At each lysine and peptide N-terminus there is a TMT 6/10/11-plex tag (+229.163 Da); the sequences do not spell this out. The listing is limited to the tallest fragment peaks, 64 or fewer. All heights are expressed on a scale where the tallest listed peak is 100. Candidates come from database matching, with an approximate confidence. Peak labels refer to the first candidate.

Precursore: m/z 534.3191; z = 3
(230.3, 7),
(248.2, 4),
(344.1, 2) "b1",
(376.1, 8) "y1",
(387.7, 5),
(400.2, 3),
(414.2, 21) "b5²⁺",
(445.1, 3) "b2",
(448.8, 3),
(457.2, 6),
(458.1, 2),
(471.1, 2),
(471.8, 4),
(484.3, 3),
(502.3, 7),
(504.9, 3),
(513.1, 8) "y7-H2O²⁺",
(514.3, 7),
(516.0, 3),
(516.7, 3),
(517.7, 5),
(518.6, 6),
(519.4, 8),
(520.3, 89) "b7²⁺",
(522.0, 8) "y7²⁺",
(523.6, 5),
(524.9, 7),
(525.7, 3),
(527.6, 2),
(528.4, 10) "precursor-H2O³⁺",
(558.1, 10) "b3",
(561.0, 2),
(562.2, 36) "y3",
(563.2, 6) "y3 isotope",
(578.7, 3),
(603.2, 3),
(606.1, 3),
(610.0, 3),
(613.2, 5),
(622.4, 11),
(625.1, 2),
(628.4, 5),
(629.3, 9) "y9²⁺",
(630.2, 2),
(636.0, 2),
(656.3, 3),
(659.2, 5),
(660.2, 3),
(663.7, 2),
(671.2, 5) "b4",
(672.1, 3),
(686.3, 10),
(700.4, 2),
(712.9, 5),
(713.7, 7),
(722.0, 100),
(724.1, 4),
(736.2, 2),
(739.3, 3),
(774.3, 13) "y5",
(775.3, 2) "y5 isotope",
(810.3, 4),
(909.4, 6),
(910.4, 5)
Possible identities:
#1 NTLIRPDGEK	99%
Formula: C64[13C]8H123N17[15N]2O21
Calculated monoisotopic mass: 1599.9350 Da
Mass error: +0.3 ppm
Explained intensity: 44%
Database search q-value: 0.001
Source protein: Large ribosomal subunit protein uL23 (RPL23A, P62750)
Taxon: Homo sapiens
Cleavage: one end was not made by the enzyme

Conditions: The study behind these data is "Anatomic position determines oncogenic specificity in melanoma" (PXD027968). This one is from Homo sapiens. Peptides were produced with trypsin as the protease. The fragmentation method was CID, and the measurements were made on Orbitrap Fusion Lumos. Fragment m/z values are accurate only to about 0.5.